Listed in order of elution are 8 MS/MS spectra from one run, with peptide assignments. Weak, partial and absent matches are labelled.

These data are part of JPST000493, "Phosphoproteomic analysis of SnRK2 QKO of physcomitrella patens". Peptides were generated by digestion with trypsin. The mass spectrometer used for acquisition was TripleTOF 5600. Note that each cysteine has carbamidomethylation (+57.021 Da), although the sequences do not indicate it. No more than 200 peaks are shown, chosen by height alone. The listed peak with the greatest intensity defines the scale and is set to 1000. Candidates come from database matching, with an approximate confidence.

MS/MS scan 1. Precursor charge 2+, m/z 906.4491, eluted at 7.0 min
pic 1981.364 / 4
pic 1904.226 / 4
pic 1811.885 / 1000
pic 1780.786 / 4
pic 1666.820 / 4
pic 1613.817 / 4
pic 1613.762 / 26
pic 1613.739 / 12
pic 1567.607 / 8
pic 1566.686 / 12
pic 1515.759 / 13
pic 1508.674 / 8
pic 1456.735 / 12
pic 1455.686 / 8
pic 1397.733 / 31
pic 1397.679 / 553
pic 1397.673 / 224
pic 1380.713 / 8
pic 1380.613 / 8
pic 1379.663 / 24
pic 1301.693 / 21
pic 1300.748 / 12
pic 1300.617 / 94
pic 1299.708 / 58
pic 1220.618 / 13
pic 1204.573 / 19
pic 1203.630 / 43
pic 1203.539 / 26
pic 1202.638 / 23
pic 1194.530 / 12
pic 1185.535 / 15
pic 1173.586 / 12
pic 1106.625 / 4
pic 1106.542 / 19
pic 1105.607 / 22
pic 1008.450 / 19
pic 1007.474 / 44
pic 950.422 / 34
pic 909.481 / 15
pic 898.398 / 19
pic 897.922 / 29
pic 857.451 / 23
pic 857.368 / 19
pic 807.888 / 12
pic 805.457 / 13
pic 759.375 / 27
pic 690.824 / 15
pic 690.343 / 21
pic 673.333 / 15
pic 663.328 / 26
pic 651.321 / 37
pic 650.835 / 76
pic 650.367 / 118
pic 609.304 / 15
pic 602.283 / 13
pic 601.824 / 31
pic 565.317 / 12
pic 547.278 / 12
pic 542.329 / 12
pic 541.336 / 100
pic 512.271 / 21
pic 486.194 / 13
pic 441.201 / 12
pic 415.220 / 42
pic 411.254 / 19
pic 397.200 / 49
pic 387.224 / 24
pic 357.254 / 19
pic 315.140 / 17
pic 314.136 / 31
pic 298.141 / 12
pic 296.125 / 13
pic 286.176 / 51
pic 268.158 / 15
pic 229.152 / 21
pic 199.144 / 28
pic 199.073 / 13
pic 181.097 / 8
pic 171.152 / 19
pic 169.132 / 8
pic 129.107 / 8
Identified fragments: {"1811.885": "precursor", "1397.679": "y13", "650.367": "y13-H3PO4^2+", "541.336": "y5", "1300.617": "y12", "1299.708": "y13-H3PO4", "286.176": "b3", "1007.474": "y9", "415.220": "b4", "950.422": "y8", "314.136": "SEP internal", "601.824": "y12-H3PO4^2+", "897.922": "precursor-NH3^2+", "199.144": "b2", "1613.762": "y15", "1379.663": "y13-H2O", "387.224": "a4", "857.451": "precursor-H3PO4^2+", "1202.638": "y12-H3PO4", "1105.607": "y11-H3PO4", "690.343": "y13-H2O^2+", "512.271": "b5", "1106.542": "y10", "171.152": "a2", "357.254": "y3", "909.481": "y9-H3PO4", "690.824": "y13-NH3^2+", "1515.759": "y15-H3PO4", "296.125": "SEP-H2O internal", "602.283": "y11^2+", "805.457": "b8", "1173.586": "b12-H3PO4"}
Assignment: VVSEPPPVGNQS(ph)PSPLK (98%)
Mods: phosphorylation on S12; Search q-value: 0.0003

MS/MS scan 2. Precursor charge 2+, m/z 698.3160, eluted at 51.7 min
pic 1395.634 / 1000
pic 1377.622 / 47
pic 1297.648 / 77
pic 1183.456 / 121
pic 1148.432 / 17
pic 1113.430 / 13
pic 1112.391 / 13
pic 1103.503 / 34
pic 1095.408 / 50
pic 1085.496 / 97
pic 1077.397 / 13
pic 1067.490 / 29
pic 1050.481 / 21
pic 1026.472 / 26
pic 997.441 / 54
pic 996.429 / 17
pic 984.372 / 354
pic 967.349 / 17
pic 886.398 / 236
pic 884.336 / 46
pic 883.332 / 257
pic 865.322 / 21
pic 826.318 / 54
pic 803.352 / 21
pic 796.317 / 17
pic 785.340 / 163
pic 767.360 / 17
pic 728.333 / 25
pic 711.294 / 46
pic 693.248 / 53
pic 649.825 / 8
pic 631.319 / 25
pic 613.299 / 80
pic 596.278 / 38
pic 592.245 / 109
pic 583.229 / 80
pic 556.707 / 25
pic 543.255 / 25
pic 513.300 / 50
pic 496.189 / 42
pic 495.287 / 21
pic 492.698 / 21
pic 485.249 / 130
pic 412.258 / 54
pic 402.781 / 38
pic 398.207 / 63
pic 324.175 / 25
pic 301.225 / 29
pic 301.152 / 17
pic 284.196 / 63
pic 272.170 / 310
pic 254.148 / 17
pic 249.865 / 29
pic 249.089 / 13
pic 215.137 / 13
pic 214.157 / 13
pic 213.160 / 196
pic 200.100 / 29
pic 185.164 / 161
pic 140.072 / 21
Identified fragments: {"1395.634": "precursor", "984.372": "y9", "272.170": "y2", "883.332": "y8", "886.398": "y9-H3PO4", "213.160": "b2", "785.340": "y8-H3PO4", "185.164": "a2", "485.249": "y5-H3PO4", "1183.456": "y11", "592.245": "y11^2+", "1085.496": "y11-H3PO4", "613.299": "y6-H3PO4", "583.229": "y5", "284.196": "b3", "398.207": "y4-H3PO4", "412.258": "b4", "826.318": "y7", "513.300": "b5", "1095.408": "y10-NH3", "711.294": "y6", "884.336": "y8 isotope", "496.189": "y4", "1026.472": "b11-H3PO4", "543.255": "y11-H3PO4^2+", "728.333": "y7-H3PO4", "492.698": "y9^2+", "495.287": "b5-H2O", "865.322": "y8-H2O", "301.152": "AQT internal", "967.349": "y9-NH3"}
Assignment: LVAQTGDQSGS(ph)PR (99%)
Mods: phosphorylation on S11; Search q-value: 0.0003

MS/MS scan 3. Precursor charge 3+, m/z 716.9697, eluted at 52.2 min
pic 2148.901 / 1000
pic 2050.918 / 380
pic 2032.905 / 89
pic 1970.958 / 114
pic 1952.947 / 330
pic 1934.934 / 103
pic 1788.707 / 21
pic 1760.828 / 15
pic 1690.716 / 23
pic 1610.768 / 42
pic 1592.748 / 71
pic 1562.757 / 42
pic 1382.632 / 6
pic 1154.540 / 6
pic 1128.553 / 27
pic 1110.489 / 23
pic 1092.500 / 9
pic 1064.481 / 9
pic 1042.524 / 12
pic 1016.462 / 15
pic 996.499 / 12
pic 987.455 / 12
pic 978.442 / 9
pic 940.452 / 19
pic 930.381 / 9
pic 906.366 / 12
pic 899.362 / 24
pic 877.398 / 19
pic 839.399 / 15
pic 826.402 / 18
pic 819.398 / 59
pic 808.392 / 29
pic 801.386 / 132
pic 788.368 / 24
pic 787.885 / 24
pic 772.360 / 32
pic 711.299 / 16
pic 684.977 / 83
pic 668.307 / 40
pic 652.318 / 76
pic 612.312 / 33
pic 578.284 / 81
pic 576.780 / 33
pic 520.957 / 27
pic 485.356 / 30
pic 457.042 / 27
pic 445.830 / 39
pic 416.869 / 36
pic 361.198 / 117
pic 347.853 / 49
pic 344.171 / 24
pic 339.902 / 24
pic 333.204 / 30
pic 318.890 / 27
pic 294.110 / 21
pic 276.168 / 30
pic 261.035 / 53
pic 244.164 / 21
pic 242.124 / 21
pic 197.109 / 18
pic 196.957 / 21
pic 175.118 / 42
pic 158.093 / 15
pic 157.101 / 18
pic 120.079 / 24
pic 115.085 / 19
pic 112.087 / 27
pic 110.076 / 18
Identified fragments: {"2148.901": "precursor", "801.386": "y8-H3PO4", "361.198": "b3", "578.284": "y5", "175.118": "y1", "576.780": "b11-H3PO4^2+", "276.168": "y2", "333.204": "a3", "808.392": "b8-H3PO4", "112.087": "immonium R-NH3", "120.079": "immonium F", "344.171": "b3-NH3", "899.362": "y8", "1690.716": "y16-H3PO4", "1788.707": "y16", "711.299": "precursor-NH3^3+", "158.093": "y1-NH3", "906.366": "b8"}
Assignment: FGRPGS(ph)SHSTRPGS(ph)SQSTR (30%); alternatively FGRPGSSHS(ph)TRPGS(ph)SQSTR (20%); alternatively FGRPGSS(ph)HSTRPGS(ph)SQSTR (15%); alternatively FGRPGSSHST(ph)RPGS(ph)SQSTR (5%)
The site of the modification is ambiguous.

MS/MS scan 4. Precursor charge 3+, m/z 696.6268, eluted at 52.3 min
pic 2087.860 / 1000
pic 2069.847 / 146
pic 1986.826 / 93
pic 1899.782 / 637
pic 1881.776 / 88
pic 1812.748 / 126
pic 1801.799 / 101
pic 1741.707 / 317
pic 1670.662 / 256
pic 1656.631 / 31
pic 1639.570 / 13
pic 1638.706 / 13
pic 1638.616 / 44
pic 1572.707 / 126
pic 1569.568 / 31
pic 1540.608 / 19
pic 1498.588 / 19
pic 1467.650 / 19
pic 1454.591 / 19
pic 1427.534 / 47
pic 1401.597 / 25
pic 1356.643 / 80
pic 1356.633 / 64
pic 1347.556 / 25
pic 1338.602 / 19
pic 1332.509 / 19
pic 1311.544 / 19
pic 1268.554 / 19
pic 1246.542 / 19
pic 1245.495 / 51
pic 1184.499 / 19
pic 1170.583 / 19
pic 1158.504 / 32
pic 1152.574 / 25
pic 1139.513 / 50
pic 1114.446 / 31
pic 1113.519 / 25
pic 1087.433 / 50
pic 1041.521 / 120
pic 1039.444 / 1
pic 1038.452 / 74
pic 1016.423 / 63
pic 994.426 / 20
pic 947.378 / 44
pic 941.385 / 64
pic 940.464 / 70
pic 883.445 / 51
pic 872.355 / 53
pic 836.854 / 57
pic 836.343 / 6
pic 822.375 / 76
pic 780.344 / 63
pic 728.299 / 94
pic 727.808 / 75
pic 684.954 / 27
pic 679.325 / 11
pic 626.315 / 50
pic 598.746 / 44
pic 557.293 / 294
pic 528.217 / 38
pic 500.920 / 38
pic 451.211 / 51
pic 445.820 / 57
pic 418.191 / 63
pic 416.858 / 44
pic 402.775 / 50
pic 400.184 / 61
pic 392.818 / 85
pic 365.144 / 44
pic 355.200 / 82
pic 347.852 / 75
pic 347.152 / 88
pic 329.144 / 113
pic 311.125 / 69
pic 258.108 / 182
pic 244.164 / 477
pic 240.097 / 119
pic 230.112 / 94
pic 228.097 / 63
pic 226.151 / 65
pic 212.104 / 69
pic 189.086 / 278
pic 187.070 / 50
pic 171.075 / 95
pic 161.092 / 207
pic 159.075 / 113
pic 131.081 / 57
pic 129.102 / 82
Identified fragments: {"2087.860": "precursor", "1899.782": "y18", "244.164": "y2", "1741.707": "y16", "557.293": "y5", "189.086": "b2", "1670.662": "y15", "161.092": "a2", "258.108": "b3-H2O", "1572.707": "y15-H3PO4", "1812.748": "y17", "1041.521": "y10-H3PO4", "159.075": "SA internal", "329.144": "b4-H2O", "1801.799": "y18-H3PO4", "171.075": "b2-H2O", "230.112": "SAA internal", "1986.826": "y19", "347.152": "b4", "1881.776": "y18-H2O", "355.200": "y3-H2O", "129.102": "y1-H2O", "822.375": "y16-H3PO4^2+", "727.808": "y13^2+", "1038.452": "y9", "940.464": "y9-H3PO4", "212.104": "SAA-H2O internal", "1356.633": "y13-H3PO4", "941.385": "y18-H2O^2+", "418.191": "b5", "400.184": "b5-H2O", "131.081": "SA-CO internal", "883.445": "y8-H3PO4", "626.315": "y6-H3PO4", "187.070": "EG internal", "1139.513": "y10", "1347.556": "b14-NH3", "1170.583": "y11-H3PO4", "1268.554": "y11", "1454.591": "y13"}
Assignment: TSSAASEGEETGKES(ph)PSEPK (99%)
Mods: phosphorylation on S15; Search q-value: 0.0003

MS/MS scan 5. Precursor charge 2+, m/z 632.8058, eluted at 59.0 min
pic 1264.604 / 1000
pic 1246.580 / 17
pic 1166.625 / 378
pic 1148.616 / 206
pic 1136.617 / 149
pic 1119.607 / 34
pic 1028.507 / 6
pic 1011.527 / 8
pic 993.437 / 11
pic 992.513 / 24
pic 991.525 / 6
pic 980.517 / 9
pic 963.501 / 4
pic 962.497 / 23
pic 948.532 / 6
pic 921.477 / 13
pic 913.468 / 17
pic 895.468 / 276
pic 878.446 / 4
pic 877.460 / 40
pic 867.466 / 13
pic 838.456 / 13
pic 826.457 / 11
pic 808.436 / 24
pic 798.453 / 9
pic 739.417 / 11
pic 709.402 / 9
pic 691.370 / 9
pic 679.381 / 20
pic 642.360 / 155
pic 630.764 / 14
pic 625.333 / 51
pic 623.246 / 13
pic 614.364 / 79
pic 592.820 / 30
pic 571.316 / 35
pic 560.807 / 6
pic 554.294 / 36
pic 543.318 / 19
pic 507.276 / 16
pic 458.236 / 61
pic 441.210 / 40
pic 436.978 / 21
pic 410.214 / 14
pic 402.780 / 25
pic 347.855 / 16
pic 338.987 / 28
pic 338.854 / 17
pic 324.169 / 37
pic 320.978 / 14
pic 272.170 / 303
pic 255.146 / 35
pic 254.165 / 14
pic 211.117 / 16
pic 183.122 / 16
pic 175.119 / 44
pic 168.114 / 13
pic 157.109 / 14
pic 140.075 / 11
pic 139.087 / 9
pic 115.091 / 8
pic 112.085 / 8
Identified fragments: {"1264.604": "precursor", "272.170": "y2", "895.468": "b9-H3PO4", "642.360": "b6", "614.364": "a6", "458.236": "b4", "625.333": "b6-NH3", "175.119": "y1", "441.210": "b4-NH3", "554.294": "b5-NH3", "571.316": "b5", "255.146": "y2-NH3", "992.513": "b10-H3PO4", "808.436": "b8-H2O", "211.117": "b2-NH3", "157.109": "y1-H2O", "838.456": "y8-H3PO4", "623.246": "y5", "826.457": "b8", "993.437": "b9", "739.417": "b7", "709.402": "y7-H3PO4"}
Assignment: RATELAPSS(ph)PR (90%); alternatively RATELAPS(ph)SPR (10%)
The site of the modification is ambiguous.
Mods: phosphorylation on S9; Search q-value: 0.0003

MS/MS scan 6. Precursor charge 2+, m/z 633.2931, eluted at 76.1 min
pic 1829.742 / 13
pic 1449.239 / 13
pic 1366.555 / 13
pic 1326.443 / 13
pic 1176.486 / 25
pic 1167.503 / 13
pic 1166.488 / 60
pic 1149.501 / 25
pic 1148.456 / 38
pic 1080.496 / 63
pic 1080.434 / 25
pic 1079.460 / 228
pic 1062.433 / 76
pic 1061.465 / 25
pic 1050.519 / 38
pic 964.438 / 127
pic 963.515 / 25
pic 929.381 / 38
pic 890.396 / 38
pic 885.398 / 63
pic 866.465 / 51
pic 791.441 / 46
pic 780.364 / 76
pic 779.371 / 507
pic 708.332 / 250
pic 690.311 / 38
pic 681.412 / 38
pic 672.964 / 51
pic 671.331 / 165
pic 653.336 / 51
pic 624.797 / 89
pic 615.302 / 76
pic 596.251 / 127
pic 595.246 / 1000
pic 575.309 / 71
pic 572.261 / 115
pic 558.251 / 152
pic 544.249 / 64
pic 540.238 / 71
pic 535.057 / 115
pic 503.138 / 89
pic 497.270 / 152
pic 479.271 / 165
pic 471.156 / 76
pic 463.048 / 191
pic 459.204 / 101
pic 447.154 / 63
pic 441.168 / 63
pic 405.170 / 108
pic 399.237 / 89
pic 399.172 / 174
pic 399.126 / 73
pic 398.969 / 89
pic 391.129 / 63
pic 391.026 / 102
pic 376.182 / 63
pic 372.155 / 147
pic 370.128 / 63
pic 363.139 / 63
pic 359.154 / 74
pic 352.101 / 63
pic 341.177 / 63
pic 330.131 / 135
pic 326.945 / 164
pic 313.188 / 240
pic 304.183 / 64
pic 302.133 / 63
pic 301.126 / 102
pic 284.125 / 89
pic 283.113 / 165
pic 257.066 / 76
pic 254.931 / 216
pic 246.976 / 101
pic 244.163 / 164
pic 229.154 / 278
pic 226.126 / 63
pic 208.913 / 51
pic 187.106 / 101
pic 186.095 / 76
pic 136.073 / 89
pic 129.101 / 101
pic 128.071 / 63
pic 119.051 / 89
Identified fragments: {"595.246": "y5", "779.371": "y7", "708.332": "y6", "313.188": "y3-H3PO4", "1079.460": "y10", "671.331": "b7", "244.163": "y2", "497.270": "y5-H3PO4", "558.251": "b6", "596.251": "y5 isotope", "964.438": "y9", "129.101": "y1-H2O", "187.106": "b2", "284.125": "b3-H2O", "1062.433": "y10-NH3", "359.154": "b4", "540.238": "y10^2+", "1166.488": "y11", "653.336": "b7-H2O", "866.465": "y9-H3PO4", "690.311": "y6-H2O", "890.396": "y8-NH3", "1061.465": "y10-H2O"}
Assignment: VSDGQALPSS(ph)PK (95%)
Mods: phosphorylation on S10

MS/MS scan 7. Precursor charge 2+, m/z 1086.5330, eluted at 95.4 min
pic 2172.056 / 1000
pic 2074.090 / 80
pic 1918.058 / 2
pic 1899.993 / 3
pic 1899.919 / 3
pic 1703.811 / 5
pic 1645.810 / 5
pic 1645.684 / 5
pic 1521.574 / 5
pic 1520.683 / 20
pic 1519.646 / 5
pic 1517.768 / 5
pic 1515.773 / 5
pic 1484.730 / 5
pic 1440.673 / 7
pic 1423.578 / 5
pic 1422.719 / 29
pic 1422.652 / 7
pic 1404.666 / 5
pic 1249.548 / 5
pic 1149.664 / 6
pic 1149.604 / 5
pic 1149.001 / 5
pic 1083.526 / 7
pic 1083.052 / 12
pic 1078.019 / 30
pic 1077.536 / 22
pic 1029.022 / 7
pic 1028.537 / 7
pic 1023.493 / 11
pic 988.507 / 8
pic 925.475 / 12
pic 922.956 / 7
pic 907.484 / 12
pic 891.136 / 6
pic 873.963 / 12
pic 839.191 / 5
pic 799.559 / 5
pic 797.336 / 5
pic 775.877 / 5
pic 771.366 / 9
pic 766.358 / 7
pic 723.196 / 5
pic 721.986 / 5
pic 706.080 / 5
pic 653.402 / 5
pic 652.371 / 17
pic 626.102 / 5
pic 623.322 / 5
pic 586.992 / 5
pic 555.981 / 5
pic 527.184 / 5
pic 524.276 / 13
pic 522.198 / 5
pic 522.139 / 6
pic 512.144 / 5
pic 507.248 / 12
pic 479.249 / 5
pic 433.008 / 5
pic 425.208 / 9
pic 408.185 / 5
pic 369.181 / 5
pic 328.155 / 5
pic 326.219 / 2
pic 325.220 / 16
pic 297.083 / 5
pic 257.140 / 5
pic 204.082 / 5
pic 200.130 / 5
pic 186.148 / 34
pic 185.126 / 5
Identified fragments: {"2172.056": "precursor", "1078.019": "precursor-NH3^2+", "1422.719": "y15-H3PO4", "1077.536": "precursor-H2O^2+", "1520.683": "y15", "652.371": "b7", "524.276": "b6", "925.475": "y10-H3PO4", "507.248": "b6-NH3", "873.963": "y18-H3PO4^2+", "907.484": "b10", "425.208": "b5", "922.956": "y18^2+", "328.155": "b4", "408.185": "b5-NH3", "1149.604": "b12", "1899.993": "b21-H3PO4"}
Assignment: GGVNPVKPGTNQPGTLQGGGT(ph)R (30%); alternatively GGVNPVKPGTNQPGT(ph)LQGGGTR (25%)
The site of the modification is ambiguous.

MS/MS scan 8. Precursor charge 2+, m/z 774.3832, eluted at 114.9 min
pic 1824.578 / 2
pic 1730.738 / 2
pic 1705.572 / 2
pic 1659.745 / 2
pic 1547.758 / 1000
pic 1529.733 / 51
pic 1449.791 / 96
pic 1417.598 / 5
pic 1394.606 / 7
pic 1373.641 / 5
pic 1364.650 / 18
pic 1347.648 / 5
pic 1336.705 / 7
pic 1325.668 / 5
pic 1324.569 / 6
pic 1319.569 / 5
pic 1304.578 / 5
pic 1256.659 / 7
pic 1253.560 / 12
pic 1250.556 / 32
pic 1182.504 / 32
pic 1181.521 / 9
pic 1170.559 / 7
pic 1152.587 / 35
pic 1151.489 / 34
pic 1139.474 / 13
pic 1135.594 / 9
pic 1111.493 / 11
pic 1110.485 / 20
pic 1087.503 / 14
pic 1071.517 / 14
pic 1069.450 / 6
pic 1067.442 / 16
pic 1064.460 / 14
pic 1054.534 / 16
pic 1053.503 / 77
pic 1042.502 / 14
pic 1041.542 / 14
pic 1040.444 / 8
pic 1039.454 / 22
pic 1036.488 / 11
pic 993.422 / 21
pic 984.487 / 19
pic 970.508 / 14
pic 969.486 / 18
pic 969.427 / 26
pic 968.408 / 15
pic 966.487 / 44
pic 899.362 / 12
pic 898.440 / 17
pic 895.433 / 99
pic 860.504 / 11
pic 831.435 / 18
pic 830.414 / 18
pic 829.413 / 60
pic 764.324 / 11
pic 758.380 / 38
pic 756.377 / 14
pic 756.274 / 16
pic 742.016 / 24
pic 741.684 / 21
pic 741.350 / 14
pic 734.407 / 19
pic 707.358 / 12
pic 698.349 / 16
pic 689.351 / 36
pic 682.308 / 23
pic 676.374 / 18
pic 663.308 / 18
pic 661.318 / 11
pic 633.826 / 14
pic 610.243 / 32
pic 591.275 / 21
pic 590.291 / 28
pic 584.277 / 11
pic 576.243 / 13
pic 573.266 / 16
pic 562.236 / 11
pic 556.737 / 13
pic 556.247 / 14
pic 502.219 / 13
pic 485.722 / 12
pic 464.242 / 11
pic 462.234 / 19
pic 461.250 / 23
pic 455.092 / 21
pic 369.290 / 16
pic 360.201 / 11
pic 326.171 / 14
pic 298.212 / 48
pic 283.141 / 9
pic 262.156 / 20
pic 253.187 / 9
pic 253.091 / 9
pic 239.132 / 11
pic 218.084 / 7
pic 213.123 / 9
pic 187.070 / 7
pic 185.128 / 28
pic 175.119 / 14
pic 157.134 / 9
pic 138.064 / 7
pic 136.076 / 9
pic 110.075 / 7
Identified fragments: {"1547.758": "precursor", "895.433": "y8-H3PO4", "1053.503": "y10-H3PO4", "298.212": "b3", "966.487": "y9-H3PO4", "758.380": "y7-H3PO4", "689.351": "y6", "1152.587": "y11-H3PO4", "1151.489": "y10", "1250.556": "y11", "590.291": "y5", "185.128": "b2", "461.250": "y4", "682.308": "y12^2+", "993.422": "y8", "573.266": "y5-NH3", "1064.460": "y9", "1087.503": "b10", "175.119": "y1", "576.243": "y10^2+", "360.201": "y3", "860.504": "b9-H3PO4", "157.134": "a2", "1336.705": "y13-H3PO4", "1170.559": "b11-H2O", "1373.641": "b13"}
Assignment: IAIVSAHS(ph)VETGQR (99%)
Mods: phosphorylation on S8; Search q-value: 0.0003